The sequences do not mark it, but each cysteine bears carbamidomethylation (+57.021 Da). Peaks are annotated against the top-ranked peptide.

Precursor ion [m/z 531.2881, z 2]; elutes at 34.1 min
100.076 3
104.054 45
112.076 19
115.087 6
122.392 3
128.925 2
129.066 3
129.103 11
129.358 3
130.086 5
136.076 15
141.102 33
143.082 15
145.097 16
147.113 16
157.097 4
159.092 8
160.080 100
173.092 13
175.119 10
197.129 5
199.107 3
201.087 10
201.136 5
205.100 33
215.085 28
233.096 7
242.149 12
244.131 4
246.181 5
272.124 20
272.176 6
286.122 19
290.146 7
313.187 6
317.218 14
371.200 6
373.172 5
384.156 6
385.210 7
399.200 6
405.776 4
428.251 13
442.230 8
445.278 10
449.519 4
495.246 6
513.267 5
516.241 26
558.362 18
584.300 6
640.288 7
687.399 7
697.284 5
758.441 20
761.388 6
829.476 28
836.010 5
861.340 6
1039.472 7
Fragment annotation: immonium M at 104.05, a(2) at 205.10, y(8) at 829.48, b(2)-H2O at 215.09, internal-AAE at 272.12, y(7) at 758.44, b(3)-H2O at 286.12, y(5) at 558.36, y(1) at 147.11, y(3) at 317.22, y(4)-NH3 at 428.25, y(1)-H2O at 129.10, y(4) at 445.28, internal-AEIQ at 442.23, y(6) at 687.40, b(2) at 233.10, internal-AAEI at 385.21, internal-IQA at 313.19, y(2) at 246.18, y(1)-NH3 at 130.09, internal-TAAE at 373.17, internal-TAA at 244.13
Top hit: MTAAEIQAVK [high]
PTMs: none
Formula: C45H80N12O15S
Error: +2.8 ppm
Share of listed intensity explained: 45%
Protein match: Uncharacterized protein (HMPREF9195_00920, A0AA87NTH5)
Location: 550-559

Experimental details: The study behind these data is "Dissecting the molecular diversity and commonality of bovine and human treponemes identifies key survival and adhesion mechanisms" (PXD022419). Experimental condition: material: cell pellet. The peptides come from proteins digested with trypsin. Which instrument? Q Exactive.